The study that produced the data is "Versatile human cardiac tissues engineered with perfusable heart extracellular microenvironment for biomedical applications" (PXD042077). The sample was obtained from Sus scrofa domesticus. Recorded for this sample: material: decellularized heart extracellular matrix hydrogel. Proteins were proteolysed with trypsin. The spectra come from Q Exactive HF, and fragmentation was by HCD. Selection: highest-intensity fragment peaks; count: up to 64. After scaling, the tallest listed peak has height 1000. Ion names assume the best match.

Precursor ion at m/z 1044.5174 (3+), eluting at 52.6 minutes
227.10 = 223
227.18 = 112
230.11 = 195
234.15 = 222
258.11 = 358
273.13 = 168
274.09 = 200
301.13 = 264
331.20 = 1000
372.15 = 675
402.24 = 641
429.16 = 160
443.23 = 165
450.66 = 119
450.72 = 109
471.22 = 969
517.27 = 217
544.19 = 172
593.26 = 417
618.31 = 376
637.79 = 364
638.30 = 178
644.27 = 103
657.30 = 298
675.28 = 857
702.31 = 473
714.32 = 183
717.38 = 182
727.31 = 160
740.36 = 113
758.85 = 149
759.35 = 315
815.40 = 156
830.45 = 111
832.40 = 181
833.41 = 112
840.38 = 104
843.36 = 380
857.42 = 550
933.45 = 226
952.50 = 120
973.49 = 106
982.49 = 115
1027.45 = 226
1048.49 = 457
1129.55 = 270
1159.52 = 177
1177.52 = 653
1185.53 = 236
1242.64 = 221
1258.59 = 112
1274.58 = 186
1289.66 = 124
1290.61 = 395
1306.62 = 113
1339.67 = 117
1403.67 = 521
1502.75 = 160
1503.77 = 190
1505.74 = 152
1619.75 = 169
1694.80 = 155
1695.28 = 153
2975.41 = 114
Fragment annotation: 234.15 (y(2)) | 331.20 (y(3)) | 402.24 (y(4)) | 517.27 (y(5)) | 618.31 (y(6)) | 717.38 (y(7)) | 832.40 (y(8)) | 933.45 (y(9)) | 1048.49 (y(10)) | 1177.52 (y(11)) | 1290.61 (y(12)) | 1403.67 (y(13)) | 1502.75 (y(14)) | 258.11 (b(2)) | 372.15 (b(3)) | 471.22 (b(4)) | 657.30 (b(5)) | 714.32 (b(6)) | 843.36 (b(7)) | 1274.58 (b(12)) | 1159.52 (y(11)-H2O) | 1027.45 (b(9)-H2O) | 1185.53 (b(11)-H2O) | 230.11 (a(2)) | 443.23 (a(4)) | 227.18 (internal LL) | 1503.77 (y(14) isotope)
Assignment: [+57.0215]-AENVWGETTSAAELLVLLEDTDVTDAPSK
Reliability: 60%
Not ruled out: AE[+57.0215]NVWGETTSAAELLVLLEDTDVTDAPSK [10%]
Positional isomers that this scan does not fully resolve.
Measured neutral mass: 3130.530 Da